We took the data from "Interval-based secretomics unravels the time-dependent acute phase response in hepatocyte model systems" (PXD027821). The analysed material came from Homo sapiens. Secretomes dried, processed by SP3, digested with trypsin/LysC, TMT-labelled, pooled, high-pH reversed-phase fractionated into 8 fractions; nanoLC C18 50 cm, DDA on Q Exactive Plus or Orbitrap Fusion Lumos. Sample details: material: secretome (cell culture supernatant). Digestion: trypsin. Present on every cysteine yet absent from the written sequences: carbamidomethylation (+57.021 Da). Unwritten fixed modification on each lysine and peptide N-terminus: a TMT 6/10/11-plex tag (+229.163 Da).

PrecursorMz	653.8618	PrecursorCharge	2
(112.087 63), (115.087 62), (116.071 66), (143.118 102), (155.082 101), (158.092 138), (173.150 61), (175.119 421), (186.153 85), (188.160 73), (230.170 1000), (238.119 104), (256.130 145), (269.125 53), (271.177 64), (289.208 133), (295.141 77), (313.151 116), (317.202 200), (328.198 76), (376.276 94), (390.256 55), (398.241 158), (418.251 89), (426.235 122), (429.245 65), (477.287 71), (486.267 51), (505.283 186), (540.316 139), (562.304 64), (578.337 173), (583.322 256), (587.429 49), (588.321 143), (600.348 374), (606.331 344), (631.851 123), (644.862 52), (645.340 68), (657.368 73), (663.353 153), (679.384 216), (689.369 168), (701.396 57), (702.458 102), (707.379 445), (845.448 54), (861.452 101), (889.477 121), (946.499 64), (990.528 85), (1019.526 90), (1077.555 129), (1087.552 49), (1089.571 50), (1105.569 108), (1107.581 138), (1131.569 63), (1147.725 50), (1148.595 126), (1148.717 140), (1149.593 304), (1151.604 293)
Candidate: STSTTPGTGLR
Confidence: secure
Modifications: only the fixed ones | Molecular formula: C51[13C]4H96N15[15N]O20 | Calculated monoisotopic mass: 1305.7091 Da | Precursor mass error: -0.1 ppm | Backbone bonds with an ion: 8 of 10 | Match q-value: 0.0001 | From protein: EZH inhibitory protein (EZHIP, Q86X51) | Protein positions: 336-346 | Precursor neutral mass: 1305.709 Da | Order taken from the database: P6-G7, T8-G9
Fragment ions:
cleaved tag: 230.170
b_5: 707.379
y_1: 175.119
y_6: 600.348
b_4: 606.331
y_6-17: 583.322
a_5: 679.384
b_1: 317.202
b_3: 505.283
a_4: 578.337
b_5-18: 689.369
internal TPG: 256.130
b_4-18: 588.321
y_1-17: 158.092
a_1: 289.208
internal PGTGL: 426.235
y_9: 889.477
internal PGTG: 313.151
internal TPG-18: 238.119
internal PG: 155.082
b_7: 861.452
b_9: 1019.526
b_2: 418.251
y_10: 990.528
y_3-17: 328.198
a_3: 477.287
y_4-17: 429.245
y_2-17: 271.177
R-17 immonium: 112.087
y_7: 701.396
a_2: 390.256
p-18(2+): 644.862
y_5-17: 486.267